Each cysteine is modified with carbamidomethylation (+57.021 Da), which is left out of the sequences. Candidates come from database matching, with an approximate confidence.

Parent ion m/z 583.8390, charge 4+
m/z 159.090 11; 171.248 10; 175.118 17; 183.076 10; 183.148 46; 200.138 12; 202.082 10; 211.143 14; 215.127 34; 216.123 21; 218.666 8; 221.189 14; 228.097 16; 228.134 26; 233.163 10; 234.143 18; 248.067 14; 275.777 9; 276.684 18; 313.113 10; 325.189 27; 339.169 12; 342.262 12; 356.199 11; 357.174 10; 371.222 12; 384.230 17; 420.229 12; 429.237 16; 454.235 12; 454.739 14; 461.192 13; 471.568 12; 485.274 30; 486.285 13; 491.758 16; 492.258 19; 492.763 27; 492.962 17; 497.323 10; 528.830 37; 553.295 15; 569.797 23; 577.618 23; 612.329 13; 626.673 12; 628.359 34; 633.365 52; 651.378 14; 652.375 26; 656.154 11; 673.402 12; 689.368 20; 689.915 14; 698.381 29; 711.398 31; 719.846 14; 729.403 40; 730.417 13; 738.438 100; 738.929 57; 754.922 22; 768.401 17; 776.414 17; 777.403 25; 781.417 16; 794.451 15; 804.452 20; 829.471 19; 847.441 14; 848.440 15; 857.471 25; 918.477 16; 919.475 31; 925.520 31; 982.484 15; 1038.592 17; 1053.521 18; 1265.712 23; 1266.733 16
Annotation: 200.138 a(2), 228.134 b(2), 234.143 y(2), 356.199 b(6)-H2O^2, 384.230 b(3), 420.229 b(7)-H2O^2, 429.237 b(7)^2, 497.323 b(4), 628.359 b(5), 633.365 y(10)^2, 689.915 y(11)^2, 711.398 b(6)-H2O, 729.403 b(6), 738.438 y(12)^2, 829.471 a(7), 857.471 b(7), 925.520 y(7), 1038.592 y(8), 1265.712 y(10)
Hits:
- VQRIMTQPINLIFRFLQSK (firm)
Theoretical neutral mass: 2331.3249 Da; Mass error: +0.8 ppm; Explained intensity: 32%; Bonds covered: 11 of 18; Precursor neutral mass: 2331.327 Da; Residues the ladder does not order: V1-Q2, N10-L11, F13-Q17, S18-K19

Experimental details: Organism of origin: Nicotiana benthamiana. Digested with trypsin. Instrument used: Q Exactive. Fragmentation used: HCD.